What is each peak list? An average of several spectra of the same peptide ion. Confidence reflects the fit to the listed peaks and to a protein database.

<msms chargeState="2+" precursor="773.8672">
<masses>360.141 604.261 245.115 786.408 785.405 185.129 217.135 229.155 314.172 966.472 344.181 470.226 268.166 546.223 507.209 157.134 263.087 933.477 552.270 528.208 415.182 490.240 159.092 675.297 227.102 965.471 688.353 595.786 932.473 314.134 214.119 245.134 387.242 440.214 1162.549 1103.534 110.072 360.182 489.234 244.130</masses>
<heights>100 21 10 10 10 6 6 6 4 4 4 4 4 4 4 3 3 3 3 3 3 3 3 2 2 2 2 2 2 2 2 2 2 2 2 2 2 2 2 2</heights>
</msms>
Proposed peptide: LAEAN[+0.9840]DFPPVDETK, 90%
Modifications: deamidation on N5
Calculated monoisotopic mass: 1545.7199 Da
Protein: Phosphomannomutase (manB, P24175)
Position in protein: 129-142
Organism: Escherichia coli
Order not shown by the fragments: L1-A2, A4-D6, P9-K14
Annotation:
| m/z | ion |
|---|---|
| 688.35 | y6 |
| 785.41 | y7 |
| 932.47 | y8 |
| 185.13 | b2 |
| 314.17 | b3 |
| 157.13 | a2 |
| 786.41 | y7 iso1 |

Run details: The biological source of the sample is Escherichia coli. These are HCD spectra.